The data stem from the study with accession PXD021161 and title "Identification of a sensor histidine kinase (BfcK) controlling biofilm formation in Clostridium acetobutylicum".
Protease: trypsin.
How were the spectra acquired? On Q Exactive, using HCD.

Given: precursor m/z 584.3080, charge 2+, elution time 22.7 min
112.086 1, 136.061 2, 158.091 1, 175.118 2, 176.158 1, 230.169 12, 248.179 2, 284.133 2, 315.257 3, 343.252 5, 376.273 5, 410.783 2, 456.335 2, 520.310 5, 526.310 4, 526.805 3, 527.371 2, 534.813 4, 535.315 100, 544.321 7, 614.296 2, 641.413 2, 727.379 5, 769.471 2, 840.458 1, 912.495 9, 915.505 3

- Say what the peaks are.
  175.118 = y1 +R; 343.252 = b1 +(tmt)-I; 456.335 = b2 +L; 527.371 = b3 +A; 641.413 = b5 +GG; 769.471 = b6 +Q; 158.091 = y1-NH3; 614.296 = y7-H3PO4; 727.379 = y8-H3PO4; 315.257 = a1; 535.315 = parent-H3PO4²⁺; 112.086 = imm. R-NH3; 230.169 = whole tag

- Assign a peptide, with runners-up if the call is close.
  (tmt)-ILAGGQGS(ph)R
How sure: 99%

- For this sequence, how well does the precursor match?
  The calculated m/z is 584.3079, so the error is +0.2 ppm.

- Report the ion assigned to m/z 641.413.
  Identity of m/z 641.413: b5 - the first 5 residues (ILAGG), charge 1+.

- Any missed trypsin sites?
  Zero missed sites.